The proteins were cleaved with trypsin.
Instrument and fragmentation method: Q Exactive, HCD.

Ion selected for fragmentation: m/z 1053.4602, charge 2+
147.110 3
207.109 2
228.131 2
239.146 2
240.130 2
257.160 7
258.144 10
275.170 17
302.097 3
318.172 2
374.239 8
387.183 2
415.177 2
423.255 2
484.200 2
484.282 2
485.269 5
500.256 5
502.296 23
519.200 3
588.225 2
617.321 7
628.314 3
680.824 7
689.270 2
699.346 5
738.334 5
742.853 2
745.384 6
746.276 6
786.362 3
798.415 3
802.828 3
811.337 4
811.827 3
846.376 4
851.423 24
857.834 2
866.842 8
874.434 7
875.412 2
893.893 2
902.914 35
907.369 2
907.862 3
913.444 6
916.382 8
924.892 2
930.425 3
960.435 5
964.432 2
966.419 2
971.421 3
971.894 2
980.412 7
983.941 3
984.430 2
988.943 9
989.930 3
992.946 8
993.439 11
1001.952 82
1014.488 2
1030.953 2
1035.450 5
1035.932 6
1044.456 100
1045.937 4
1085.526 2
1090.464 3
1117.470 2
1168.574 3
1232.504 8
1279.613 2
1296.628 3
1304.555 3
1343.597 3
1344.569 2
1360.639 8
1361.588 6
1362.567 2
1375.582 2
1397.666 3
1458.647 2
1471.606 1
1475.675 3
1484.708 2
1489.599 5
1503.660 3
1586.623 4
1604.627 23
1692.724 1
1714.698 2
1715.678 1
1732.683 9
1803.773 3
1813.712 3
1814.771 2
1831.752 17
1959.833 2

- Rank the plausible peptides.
  EGDLSEDQSRDEQDQVQK 0.99

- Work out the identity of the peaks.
  y1: 147.11
y2: 275.17
y3: 374.24
y4: 502.30
y5: 617.32
y6: 745.38
y7: 874.43
y11: 1360.64
y11²⁺: 680.82
y12: 1475.68
y12²⁺: 738.33
y14²⁺: 846.38
y15²⁺: 902.91
y16²⁺: 960.44
y17²⁺: 988.94
b3: 302.10
b4: 415.18
b7: 746.28
b10: 1117.47
b11: 1232.50
b13: 1489.60
b14: 1604.63
b14²⁺: 802.83
b15: 1732.68
b15²⁺: 866.84
b16: 1831.75
b16²⁺: 916.38
b17: 1959.83
b17²⁺: 980.41
y2-H2O: 257.16
y2-NH3: 258.14
y4-NH3: 485.27
y11-NH3: 1343.60
y12-NH3: 1458.65
b5-H2O: 484.20
b13-H2O: 1471.61
b14-H2O: 1586.62
b15-H2O: 1714.70
b15-NH3: 1715.68
b15-H2O²⁺: 857.83
b16-H2O: 1813.71
b16-H2O²⁺: 907.37
b16-NH3²⁺: 907.86
b17-H2O²⁺: 971.42
b17-NH3²⁺: 971.89
precursor-H2O²⁺: 1044.46

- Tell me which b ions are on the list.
  b3, b4, b7, b10, b11, b13, b14, b15, b16 and b17.

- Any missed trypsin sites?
  Yes: after R10 (1 in all).

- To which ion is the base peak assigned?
  The peak at m/z 1044.456 is precursor-H2O²⁺: the whole peptide after loss of water.

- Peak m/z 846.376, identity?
  The peak at m/z 846.376 is the ion y14²⁺, which here means the last 14 residues (SEDQSRDEQDQVQK), charge 2+.